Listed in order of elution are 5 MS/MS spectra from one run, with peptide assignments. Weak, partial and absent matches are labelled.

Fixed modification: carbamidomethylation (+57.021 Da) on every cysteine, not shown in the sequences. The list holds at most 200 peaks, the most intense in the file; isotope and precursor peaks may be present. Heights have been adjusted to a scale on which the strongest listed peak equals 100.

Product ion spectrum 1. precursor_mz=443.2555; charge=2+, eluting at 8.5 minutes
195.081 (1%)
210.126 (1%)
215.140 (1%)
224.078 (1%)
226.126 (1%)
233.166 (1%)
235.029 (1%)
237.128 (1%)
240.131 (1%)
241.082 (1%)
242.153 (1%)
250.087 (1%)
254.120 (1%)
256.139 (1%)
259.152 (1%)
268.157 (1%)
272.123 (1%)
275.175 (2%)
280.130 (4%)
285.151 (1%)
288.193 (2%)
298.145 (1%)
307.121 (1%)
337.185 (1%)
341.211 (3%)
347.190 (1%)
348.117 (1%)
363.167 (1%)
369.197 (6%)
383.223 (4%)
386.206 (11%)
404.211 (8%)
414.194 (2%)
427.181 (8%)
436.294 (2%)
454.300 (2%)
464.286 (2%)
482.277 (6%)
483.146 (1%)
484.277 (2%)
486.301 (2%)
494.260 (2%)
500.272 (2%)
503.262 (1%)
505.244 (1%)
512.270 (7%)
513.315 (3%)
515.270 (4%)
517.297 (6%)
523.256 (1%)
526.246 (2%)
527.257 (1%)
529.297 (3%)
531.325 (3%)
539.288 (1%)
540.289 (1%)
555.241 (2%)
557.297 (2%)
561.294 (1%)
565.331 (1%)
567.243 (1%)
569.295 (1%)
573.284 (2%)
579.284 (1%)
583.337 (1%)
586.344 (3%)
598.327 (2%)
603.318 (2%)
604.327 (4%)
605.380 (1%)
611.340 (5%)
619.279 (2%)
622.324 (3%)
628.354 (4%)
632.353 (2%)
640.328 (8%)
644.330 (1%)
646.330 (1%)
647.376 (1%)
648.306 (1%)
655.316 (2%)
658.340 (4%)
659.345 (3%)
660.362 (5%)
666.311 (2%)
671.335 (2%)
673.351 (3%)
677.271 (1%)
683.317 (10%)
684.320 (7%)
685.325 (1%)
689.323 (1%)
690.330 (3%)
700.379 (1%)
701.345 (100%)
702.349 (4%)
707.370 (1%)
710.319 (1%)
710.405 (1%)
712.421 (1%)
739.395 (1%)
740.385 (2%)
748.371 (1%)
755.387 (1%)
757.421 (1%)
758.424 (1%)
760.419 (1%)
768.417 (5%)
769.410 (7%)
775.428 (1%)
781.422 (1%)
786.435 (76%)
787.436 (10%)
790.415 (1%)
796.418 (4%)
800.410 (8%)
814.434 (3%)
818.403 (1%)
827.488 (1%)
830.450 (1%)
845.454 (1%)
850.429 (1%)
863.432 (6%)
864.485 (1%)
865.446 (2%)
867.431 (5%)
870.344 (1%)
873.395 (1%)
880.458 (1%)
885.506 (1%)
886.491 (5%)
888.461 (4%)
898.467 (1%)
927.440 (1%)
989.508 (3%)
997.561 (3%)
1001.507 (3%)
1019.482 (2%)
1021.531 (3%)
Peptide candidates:
  VIS[Dehydrated]SIEQK - moderate, 70%
  VLS[Dehydrated]SIEQK - very low, 15%
  something unlisted - very low, 15%
Interpreted peaks, taking the likeliest candidate:
275.18: y2
404.21: y3
517.30: y4
259.15: y4++
604.33: y5
673.35: y6
786.44: y7
611.34: b6
739.40: b7
386.21: y3-H2O
500.27: y4-NH3
768.42: y7-H2O
769.41: y7-NH3
464.29: b5-H2O
885.51: precursor
787.44: y7 13C

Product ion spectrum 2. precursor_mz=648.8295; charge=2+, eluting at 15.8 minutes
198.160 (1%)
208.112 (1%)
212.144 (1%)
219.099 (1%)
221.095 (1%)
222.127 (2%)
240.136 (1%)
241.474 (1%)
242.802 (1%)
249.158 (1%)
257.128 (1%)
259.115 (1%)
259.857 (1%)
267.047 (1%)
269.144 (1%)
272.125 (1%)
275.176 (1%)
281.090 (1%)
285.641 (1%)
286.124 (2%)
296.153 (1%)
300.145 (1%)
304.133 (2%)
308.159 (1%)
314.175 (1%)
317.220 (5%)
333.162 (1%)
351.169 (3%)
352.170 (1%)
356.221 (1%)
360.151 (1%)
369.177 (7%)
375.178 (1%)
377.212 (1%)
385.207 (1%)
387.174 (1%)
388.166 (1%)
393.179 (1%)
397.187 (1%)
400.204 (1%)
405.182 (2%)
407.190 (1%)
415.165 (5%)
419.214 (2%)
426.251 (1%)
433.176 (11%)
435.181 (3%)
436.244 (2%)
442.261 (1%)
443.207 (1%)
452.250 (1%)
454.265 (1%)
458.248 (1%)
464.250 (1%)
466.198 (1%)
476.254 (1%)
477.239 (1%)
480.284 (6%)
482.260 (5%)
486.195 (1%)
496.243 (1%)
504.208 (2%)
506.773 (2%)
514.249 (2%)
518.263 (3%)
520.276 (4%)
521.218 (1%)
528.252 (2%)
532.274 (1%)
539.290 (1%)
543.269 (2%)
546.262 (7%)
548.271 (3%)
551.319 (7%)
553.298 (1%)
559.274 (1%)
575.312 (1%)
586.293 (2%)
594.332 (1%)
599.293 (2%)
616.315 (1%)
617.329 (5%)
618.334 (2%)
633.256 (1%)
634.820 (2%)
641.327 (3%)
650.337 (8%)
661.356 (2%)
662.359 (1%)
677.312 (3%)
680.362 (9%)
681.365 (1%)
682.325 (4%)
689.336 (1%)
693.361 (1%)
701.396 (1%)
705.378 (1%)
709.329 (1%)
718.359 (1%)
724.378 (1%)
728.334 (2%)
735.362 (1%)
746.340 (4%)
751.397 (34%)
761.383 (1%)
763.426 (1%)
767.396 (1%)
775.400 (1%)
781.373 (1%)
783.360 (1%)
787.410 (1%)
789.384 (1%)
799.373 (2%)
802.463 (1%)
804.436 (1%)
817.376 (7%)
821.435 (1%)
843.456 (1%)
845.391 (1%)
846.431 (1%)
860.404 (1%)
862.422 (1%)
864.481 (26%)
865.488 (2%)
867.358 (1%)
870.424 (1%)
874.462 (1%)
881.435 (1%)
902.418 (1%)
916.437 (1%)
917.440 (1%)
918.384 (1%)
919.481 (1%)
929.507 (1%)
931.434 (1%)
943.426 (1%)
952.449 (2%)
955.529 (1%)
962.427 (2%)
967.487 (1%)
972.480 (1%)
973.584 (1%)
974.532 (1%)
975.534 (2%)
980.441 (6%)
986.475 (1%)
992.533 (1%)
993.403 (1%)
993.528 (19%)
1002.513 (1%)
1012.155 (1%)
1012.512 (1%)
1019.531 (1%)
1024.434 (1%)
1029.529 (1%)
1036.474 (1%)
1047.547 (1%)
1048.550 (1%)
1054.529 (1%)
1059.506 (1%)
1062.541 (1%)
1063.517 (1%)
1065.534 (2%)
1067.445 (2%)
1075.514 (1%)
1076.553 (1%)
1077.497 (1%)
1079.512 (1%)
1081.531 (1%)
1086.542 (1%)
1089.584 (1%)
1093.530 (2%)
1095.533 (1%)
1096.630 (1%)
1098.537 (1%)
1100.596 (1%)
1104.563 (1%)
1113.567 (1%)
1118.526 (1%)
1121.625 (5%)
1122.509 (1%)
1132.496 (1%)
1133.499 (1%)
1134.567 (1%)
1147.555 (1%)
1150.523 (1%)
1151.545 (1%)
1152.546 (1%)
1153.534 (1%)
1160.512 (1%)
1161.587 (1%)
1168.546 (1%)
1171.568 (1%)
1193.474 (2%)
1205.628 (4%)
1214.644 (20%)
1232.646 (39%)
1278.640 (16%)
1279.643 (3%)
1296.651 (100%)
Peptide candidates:
  [Formyl]-M[Oxidation]KEIAEAYLGK - high, 90%
PTMs: formylation on the N-terminus and oxidation on M1
Calculated monoisotopic mass: 1295.6431 Da
Cleavages seen: 9 of 10
Protein's organism: Mus musculus
Interpreted peaks:
317.22: y3
480.28: y4
551.32: y5
680.36: y6
751.40: y7
864.48: y8
993.53: y9
1121.63: y10
304.13: b2
433.18: b3
546.26: b4
746.34: b6
817.38: b7
980.44: b8
1093.53: b9
240.14: b2-CH4SO
286.12: b2-H2O
369.18: b3-CH4SO
415.17: b3-H2O
482.26: b4-CH4SO
528.25: b4-H2O
553.30: b5-CH4SO
599.29: b5-H2O
300.15: b5-H2O++
728.33: b6-H2O
799.37: b7-H2O
916.44: b8-CH4SO
962.43: b8-H2O
1029.53: b9-CH4SO
1075.51: b9-H2O
1086.54: b10-CH4SO
405.18: a3
518.26: a4
789.38: a7
952.45: a8
1065.53: a9
1296.65: precursor
272.13: AEA internal
385.21: IAEA internal
477.24: EAYL internal
681.37: y6 13C
865.49: y8 13C

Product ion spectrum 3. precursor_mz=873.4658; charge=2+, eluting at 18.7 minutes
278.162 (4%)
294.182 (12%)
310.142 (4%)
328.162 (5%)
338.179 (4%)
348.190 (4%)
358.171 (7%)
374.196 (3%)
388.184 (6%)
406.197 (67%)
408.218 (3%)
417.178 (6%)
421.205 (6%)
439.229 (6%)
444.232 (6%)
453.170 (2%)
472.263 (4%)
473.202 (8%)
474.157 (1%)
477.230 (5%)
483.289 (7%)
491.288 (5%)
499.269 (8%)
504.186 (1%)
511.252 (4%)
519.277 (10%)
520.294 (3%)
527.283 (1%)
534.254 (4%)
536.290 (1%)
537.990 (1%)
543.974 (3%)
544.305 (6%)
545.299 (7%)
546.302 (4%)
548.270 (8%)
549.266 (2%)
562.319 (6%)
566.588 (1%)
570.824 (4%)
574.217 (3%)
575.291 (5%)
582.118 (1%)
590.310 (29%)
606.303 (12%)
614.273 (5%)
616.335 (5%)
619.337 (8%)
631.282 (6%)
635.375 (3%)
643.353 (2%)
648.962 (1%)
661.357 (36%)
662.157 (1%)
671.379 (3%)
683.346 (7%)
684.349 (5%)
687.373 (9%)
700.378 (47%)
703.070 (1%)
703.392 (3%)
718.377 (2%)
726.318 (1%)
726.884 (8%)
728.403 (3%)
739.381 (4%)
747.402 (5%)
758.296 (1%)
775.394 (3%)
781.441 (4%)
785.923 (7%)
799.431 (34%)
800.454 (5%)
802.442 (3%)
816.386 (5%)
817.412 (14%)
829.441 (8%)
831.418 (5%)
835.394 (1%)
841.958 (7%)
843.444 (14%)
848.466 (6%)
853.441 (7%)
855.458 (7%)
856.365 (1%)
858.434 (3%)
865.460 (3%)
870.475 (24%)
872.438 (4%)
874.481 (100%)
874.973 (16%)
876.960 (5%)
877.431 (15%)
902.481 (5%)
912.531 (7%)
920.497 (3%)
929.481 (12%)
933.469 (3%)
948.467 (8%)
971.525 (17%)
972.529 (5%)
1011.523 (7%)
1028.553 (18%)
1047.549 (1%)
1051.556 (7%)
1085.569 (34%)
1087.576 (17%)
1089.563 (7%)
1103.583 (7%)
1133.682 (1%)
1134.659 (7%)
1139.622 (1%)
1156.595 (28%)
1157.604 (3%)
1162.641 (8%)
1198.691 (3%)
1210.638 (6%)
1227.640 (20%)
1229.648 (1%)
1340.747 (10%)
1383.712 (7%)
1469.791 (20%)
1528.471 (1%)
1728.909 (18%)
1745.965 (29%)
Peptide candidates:
  IYELAAGGTAVGT[Dehydrated]GLNTR - low, 45%
  IYELAAGGTAVGTGLNT[Dehydrated]R - low, 45%
  something unlisted - very low, 10%
Protein's organism: Mus musculus
Interpreted peaks, taking the likeliest candidate:
643.35: y6
700.38: y7
799.43: y8
870.48: y9
971.53: y10
1028.55: y11
1085.57: y12
1156.60: y13
1227.64: y14
1340.75: y15
1469.79: y16
406.20: b3
519.28: b4
590.31: b5
661.36: b6
718.38: b7
775.39: b8
1103.58: b12
683.35: y7-NH3
781.44: y8-H2O
853.44: y9-NH3
1011.52: y11-NH3
1210.64: y14-NH3
726.88: y16-NH3++
388.18: b3-H2O
858.43: b9-H2O
929.48: b10-H2O
491.29: a4
562.32: a5
747.40: a8
684.35: y7-NH3 13C
972.53: y10 13C
1157.60: y13 13C

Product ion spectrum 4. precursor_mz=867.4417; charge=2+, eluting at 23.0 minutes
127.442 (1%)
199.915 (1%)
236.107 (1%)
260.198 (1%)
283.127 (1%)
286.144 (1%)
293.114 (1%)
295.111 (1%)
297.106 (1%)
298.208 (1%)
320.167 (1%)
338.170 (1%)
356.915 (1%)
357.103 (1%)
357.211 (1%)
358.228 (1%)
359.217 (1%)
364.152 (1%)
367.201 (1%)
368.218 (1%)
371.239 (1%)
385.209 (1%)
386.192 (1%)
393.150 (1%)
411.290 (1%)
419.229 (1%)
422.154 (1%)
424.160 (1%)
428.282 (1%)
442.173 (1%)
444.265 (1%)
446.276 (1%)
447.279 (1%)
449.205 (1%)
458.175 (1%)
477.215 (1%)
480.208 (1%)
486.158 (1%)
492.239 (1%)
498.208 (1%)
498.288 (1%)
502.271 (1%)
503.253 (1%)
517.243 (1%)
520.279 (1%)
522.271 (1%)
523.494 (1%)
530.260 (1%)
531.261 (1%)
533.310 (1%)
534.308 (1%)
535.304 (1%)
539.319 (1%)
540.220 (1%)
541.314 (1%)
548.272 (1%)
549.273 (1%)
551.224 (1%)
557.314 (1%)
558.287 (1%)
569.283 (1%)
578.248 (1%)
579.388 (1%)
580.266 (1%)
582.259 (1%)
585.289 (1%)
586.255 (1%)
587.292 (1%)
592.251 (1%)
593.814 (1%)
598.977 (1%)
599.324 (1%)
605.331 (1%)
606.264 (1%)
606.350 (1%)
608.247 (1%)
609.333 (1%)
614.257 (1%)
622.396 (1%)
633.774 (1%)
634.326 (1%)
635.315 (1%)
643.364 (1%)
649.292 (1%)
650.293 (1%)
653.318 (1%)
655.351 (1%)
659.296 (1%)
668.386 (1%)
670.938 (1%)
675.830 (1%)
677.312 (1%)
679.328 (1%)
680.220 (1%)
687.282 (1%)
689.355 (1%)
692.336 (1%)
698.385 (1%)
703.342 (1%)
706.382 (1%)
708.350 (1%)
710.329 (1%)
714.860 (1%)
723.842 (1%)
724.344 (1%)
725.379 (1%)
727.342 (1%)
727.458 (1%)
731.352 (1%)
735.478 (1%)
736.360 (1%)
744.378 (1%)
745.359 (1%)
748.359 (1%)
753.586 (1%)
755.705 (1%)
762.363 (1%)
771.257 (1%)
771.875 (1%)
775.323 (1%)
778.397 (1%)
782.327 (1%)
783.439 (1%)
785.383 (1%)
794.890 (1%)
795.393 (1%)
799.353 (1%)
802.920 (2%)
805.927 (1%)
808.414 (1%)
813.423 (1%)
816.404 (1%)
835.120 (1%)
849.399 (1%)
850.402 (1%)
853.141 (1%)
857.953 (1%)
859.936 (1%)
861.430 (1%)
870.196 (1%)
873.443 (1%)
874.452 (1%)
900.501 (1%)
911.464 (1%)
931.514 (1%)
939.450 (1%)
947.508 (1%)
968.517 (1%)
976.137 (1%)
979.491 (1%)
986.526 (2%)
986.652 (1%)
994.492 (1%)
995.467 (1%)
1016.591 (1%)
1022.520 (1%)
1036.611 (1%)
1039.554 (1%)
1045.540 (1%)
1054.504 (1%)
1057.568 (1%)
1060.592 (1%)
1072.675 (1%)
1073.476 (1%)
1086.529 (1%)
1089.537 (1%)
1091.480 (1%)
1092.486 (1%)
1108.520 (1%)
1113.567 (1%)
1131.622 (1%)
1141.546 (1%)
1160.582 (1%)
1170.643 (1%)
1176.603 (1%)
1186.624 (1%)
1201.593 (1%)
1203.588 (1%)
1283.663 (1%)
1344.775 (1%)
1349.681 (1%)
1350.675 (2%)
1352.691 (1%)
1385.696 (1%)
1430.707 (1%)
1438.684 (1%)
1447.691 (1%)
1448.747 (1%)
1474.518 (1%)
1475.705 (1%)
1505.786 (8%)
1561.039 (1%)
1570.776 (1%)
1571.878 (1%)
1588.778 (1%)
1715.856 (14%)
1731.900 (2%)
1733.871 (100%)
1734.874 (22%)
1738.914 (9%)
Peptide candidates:
  EVGVYEALKD[Dehydrated]DSWLK - very low, 15%
  EVGVYEALKDD[Dehydrated]SWLK - very low, 15%
  EVGVYEALKDDS[Dehydrated]WLK - very low, 10%
  something unlisted - low, 60%
Interpreted peaks, taking the likeliest candidate:
260.20: y2
446.28: y3
533.31: y4
745.36: y6
873.44: y7
986.53: y8
1057.57: y9
1186.62: y10
593.81: y10++
1349.68: y11
1448.75: y12
1505.79: y13
802.92: y14++
286.14: b3
385.21: b4
548.27: b5
677.31: b6
748.36: b7
861.43: b8
1086.53: b10
1201.59: b11
727.34: y6-H2O
968.52: y8-H2O
1039.55: y9-H2O
520.28: y9-H2O++
585.29: y10-NH3++
1430.71: y12-H2O
744.38: y13-H2O++
367.20: b4-H2O
530.26: b5-H2O
659.30: b6-H2O
785.38: b14-H2O++
357.21: a4
1733.87: precursor
447.28: y3 13C
531.26: b5-H2O 13C
549.27: b5 13C
1350.68: y11 13C
1734.87: precursor 13C

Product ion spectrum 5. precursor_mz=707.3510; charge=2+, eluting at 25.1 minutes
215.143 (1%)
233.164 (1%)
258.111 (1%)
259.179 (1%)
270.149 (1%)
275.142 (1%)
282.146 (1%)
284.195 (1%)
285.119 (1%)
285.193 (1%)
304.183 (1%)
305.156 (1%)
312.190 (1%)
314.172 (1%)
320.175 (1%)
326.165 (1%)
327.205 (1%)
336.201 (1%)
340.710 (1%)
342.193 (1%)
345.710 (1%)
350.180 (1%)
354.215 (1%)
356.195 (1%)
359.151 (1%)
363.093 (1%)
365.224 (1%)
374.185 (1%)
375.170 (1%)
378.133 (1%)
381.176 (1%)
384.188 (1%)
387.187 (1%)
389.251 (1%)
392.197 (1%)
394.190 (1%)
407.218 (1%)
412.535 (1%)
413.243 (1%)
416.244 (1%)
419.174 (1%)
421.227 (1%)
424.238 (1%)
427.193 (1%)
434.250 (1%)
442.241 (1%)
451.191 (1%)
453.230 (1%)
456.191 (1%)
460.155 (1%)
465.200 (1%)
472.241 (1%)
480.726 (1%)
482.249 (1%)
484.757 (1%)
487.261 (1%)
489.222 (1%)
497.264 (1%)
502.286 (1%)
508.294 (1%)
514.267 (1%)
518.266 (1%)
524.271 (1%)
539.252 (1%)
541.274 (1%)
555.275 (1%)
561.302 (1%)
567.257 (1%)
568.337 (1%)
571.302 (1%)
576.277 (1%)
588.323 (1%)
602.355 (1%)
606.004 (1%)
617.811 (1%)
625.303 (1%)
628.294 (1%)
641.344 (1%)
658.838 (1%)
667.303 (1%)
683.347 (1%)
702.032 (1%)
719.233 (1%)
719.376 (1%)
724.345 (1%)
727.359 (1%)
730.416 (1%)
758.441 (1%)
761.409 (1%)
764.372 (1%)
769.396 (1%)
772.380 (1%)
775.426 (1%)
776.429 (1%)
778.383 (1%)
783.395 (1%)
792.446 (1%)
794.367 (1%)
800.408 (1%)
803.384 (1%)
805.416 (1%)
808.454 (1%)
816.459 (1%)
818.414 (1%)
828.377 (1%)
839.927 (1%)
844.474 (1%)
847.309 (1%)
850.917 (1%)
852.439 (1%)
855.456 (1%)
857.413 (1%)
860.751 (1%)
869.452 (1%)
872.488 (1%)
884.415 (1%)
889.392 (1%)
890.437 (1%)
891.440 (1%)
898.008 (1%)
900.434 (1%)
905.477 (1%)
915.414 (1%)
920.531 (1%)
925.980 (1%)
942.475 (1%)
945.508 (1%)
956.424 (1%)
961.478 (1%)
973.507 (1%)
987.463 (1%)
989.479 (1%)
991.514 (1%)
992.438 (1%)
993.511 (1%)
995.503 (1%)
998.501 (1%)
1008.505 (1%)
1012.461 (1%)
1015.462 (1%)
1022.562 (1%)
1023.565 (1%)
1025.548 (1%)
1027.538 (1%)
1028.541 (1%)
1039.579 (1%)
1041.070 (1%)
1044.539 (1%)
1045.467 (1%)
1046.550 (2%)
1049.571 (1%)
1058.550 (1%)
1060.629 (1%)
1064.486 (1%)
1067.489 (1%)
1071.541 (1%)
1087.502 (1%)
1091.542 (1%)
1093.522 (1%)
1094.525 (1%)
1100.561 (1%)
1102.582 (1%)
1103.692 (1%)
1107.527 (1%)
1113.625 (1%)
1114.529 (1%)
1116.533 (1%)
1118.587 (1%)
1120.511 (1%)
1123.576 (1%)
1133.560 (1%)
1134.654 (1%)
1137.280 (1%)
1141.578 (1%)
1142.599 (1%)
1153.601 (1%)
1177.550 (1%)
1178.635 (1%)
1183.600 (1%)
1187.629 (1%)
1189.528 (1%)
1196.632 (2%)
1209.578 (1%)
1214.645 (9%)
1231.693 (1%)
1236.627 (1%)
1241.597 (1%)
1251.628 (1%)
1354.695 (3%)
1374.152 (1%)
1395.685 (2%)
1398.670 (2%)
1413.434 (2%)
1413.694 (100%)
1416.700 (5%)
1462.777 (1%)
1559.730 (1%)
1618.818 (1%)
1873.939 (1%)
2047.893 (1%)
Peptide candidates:
  [Formyl]-RISEQFTAMFR - very low, 30%
  something unlisted - moderate, 70%
Interpreted peaks:
453.23: y3
524.27: y4
625.30: y5
772.38: y6
900.43: y7
1116.53: y9
514.27: b4
890.44: b7
961.48: b8
305.16: y2-NH3
1012.46: y8-NH3
472.24: b8-H2O++
1413.69: precursor
891.44: b7 13C

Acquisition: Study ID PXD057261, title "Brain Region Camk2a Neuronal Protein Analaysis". The sample derives from Mus musculus. Digestion: trypsin. Acquired on timsTOF Pro.